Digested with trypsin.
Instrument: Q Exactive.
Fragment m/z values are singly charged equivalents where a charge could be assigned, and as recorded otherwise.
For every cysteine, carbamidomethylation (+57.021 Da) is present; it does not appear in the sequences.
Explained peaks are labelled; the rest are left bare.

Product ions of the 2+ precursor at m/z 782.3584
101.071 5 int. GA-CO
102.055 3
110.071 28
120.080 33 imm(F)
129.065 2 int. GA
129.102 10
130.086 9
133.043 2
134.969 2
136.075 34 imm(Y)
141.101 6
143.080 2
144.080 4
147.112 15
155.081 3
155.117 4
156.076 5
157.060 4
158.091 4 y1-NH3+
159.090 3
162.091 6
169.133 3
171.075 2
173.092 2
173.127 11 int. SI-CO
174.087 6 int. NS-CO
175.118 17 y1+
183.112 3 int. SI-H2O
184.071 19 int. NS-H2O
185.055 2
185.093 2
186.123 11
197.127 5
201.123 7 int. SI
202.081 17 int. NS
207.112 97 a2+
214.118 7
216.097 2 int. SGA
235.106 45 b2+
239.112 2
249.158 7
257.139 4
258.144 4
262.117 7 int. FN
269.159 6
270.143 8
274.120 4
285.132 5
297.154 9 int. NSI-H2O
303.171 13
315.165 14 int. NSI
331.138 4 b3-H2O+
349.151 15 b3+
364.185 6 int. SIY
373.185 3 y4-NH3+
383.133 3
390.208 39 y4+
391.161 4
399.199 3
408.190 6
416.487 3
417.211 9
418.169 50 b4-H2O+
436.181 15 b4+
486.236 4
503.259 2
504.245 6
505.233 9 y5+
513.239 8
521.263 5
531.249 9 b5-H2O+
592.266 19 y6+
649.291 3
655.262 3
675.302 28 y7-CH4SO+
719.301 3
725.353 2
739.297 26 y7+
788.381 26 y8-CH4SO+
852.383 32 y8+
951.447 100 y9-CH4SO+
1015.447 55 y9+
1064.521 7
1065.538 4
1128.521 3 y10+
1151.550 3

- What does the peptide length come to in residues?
  Peptide length = 14 residues.

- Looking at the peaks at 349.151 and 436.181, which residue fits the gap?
  A difference of 87.030 is observed; it matches serine (S), residue mass 87.032.

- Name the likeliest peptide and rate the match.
  SFNSIYIM(+15.99)SDSGAR (high, 99%)

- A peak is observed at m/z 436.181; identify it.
  The peak at m/z 436.181 belongs to b4+, i.e. the first 4 residues (SFNS), charge 1+.

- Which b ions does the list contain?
  b2, b3 and b4.

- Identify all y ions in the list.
  y1, y4, y5, y6, y7, y8, y9 and y10.